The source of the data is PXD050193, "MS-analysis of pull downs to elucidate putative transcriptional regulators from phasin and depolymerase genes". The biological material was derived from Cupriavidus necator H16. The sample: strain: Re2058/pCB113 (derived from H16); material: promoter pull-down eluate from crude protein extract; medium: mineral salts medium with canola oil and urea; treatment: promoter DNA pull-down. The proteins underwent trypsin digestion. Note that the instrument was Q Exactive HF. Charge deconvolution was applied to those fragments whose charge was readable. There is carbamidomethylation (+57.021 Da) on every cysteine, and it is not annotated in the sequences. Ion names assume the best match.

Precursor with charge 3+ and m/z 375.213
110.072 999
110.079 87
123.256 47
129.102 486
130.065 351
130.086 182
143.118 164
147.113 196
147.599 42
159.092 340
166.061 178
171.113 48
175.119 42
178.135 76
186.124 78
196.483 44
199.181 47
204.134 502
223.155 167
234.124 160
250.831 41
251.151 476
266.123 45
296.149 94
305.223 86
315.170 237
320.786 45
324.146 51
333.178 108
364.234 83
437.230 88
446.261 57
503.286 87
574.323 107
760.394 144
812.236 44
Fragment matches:
110.072: imm(H)
129.102: y1-H2O
130.086: y1-NH3
143.118: int. GL-CO
147.113: y1
159.092: imm(W)
171.113: int. GL
186.124: y2-H2O
199.181: a2
204.134: y2
223.155: int. LH-CO
251.151: int. LH
296.149: int. HW-CO
315.170: y3-H2O
324.146: int. HW
333.178: y3
364.234: b3
437.230: int. LHW
446.261: y4
503.286: y5
574.323: y6
760.394: y7
Leading candidate: LLHWAGLEGK (highly likely, 90%); alternatively LHLWAGLEGK (less likely, 10%)
These differ by one swap of neighbours.
Modified residues: none; Molecular formula: C53H82N14O13; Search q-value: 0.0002; Protein: DsbA family oxidoreductase (frnE, Q0JYS0); Position in protein: 106-115; Species: Cupriavidus necator